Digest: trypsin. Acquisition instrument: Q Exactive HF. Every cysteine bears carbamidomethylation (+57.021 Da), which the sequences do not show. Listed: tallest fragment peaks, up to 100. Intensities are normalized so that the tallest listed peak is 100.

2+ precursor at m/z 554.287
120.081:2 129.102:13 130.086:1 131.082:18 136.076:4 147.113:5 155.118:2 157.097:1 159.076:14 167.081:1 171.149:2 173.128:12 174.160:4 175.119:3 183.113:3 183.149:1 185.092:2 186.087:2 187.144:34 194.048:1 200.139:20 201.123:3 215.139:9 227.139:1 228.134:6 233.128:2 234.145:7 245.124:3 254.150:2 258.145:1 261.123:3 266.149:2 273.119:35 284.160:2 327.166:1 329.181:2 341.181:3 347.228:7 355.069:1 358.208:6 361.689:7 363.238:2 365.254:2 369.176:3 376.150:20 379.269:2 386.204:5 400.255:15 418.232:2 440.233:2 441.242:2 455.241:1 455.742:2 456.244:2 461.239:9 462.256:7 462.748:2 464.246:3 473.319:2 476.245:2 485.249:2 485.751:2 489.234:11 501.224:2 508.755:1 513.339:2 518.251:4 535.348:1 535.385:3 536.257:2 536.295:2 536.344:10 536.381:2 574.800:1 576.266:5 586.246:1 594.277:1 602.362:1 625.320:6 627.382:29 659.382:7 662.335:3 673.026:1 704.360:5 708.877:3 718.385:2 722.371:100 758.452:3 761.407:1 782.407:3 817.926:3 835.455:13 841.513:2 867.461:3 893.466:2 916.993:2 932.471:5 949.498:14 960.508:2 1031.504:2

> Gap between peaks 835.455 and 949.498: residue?
Observed difference: 114.043. Matching residue: asparagine (N). Residue mass: 114.043.

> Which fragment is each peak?
147.113 = y1, 234.145 = y2, 347.228 = y3, 462.256 = y4, 625.320 = y5, 722.371 = y6, 361.689 = y6++, 835.455 = y7, 418.232 = y7++, 949.498 = y8, 159.076 = b2, 273.119 = b3, 386.204 = b4, 129.102 = y1-H2O, 130.086 = y1-NH3, 704.360 = y6-H2O, 932.471 = y8-NH3, 369.176 = b4-NH3, 131.082 = a2, 245.124 = a3, 358.208 = a4, 173.128 = internal IS-CO, 183.113 = internal IS-H2O, 186.087 = internal AN, 200.139 = internal NL-CO, 201.123 = internal IS, 228.134 = internal NL, 233.128 = internal PY-CO, 261.123 = internal PY, 376.150 = internal PYD, 489.234 = internal LPYD, 576.266 = internal PYDIS, 136.076 = imm. Y

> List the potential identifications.
SANLPYDISK - confident